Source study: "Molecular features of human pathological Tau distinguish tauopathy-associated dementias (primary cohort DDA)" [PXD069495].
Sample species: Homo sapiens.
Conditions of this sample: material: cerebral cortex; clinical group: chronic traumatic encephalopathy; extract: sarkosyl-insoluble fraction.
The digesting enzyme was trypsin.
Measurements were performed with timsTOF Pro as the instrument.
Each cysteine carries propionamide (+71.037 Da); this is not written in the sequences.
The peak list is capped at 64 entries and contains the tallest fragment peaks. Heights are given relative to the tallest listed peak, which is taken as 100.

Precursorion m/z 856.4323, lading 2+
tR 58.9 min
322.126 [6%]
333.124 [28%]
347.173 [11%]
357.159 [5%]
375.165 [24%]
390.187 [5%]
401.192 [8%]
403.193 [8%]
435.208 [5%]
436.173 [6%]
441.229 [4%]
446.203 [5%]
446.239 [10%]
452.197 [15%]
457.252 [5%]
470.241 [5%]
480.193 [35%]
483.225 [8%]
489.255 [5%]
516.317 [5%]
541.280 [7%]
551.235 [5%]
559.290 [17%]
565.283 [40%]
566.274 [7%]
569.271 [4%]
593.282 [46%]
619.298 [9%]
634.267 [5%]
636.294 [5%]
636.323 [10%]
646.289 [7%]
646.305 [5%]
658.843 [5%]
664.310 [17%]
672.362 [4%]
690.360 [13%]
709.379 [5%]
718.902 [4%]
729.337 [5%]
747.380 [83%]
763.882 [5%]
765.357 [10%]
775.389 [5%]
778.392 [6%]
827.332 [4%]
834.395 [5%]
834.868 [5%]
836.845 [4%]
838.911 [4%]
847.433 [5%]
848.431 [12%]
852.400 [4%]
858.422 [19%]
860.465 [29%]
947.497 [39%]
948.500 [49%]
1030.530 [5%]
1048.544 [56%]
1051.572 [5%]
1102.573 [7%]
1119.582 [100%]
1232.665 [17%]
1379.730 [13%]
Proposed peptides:
  TGCFIATSIGCQQLK | 0.99
Formula: C73H122N20O23S2; Theoretical neutral mass: 1710.8433 Da; Error: +3.9 ppm; Share of listed intensity explained: 62%; Bond coverage: 9 of 14; Protein match: Receptor-type tyrosine-protein phosphatase R (PTPRR, Q15256); Residues: 595-609; Observed mass: 1710.850 Da
Peak labels:
322.126 [6%] (unknown)
333.124 [28%] (b3)
347.173 [11%] (unknown)
357.159 [5%] (unknown)
375.165 [24%] (unknown)
390.187 [5%] (unknown)
401.192 [8%] (unknown)
403.193 [8%] (unknown)
435.208 [5%] (int CFI)
436.173 [6%] (unknown)
441.229 [4%] (unknown)
446.203 [5%] (unknown)
446.239 [10%] (unknown)
452.197 [15%] (a4)
457.252 [5%] (unknown)
470.241 [5%] (unknown)
480.193 [35%] (b4)
483.225 [8%] (unknown)
489.255 [5%] (unknown)
516.317 [5%] (y4)
541.280 [7%] (unknown)
551.235 [5%] (unknown)
559.290 [17%] (unknown)
565.283 [40%] (a5)
566.274 [7%] (unknown)
569.271 [4%] (unknown)
593.282 [46%] (b5)
619.298 [9%] (unknown)
634.267 [5%] (unknown)
636.294 [5%] (unknown)
636.323 [10%] (unknown)
646.289 [7%] (unknown)
646.305 [5%] (b6-H2O)
658.843 [5%] (unknown)
664.310 [17%] (b6)
672.362 [4%] (unknown)
690.360 [13%] (y5)
709.379 [5%] (unknown)
718.902 [4%] (unknown)
729.337 [5%] (unknown)
747.380 [83%] (y6)
763.882 [5%] (unknown)
765.357 [10%] (b7)
775.389 [5%] (unknown)
778.392 [6%] (unknown)
827.332 [4%] (unknown)
834.395 [5%] (unknown)
834.868 [5%] (unknown)
836.845 [4%] (unknown)
838.911 [4%] (unknown)
847.433 [5%] (p-H2O²⁺)
848.431 [12%] (unknown)
852.400 [4%] (b8)
858.422 [19%] (unknown)
860.465 [29%] (y7)
947.497 [39%] (y8)
948.500 [49%] (unknown)
1030.530 [5%] (y9-H2O)
1048.544 [56%] (y9)
1051.572 [5%] (unknown)
1102.573 [7%] (unknown)
1119.582 [100%] (y10)
1232.665 [17%] (y11)
1379.730 [13%] (y12)